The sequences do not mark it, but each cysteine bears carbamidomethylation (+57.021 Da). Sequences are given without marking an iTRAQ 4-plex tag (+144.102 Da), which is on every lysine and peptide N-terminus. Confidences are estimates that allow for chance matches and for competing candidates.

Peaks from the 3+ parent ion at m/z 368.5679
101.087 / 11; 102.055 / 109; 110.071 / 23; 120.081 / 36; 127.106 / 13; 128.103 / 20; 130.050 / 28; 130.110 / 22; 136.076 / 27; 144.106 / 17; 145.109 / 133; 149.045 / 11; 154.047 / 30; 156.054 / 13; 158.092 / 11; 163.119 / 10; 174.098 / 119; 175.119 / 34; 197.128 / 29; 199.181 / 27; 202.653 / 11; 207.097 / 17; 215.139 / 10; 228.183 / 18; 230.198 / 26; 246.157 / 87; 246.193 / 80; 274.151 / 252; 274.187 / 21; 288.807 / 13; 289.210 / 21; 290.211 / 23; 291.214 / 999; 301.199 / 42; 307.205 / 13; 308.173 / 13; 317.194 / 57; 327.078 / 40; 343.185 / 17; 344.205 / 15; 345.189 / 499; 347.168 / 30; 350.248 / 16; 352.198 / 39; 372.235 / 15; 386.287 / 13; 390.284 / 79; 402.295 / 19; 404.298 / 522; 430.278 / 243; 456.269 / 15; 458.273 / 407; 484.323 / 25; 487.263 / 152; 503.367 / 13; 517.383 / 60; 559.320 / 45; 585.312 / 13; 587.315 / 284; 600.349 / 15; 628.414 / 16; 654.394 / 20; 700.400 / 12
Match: EALELLK [outside chance, 35%]; alternatively EALELIK [outside chance, 35%]; alternatively EAIEILK [outside chance, 15%]; alternatively EAIELIK [outside chance, 15%]
Mass alone cannot separate the I and L versions.
Precursor neutral mass: 1102.682 Da
What each peak is for the leading candidate: [(102.06, "E immonium"), (145.11, "intact tag"), (202.65, "y(2)^2"), (246.16, "a(1)"), (274.15, "b(1)"), (274.19, "y(1)-NH3"), (291.21, "y(1)"), (317.19, "a(2)"), (345.19, "b(2)"), (386.29, "y(2)-H2O"), (404.30, "y(2)"), (430.28, "a(3)"), (458.27, "b(3)"), (517.38, "y(3)"), (559.32, "a(4)"), (587.32, "b(4)"), (628.41, "y(4)-H2O"), (700.40, "b(5)")]

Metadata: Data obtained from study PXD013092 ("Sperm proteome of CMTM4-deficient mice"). Origin (species): Mus musculus. Sample details: material: sperm; itraq mix: Cmtm4 knockout and wild type. The enzyme used for digestion was trypsin. These spectra were measured on Q Exactive.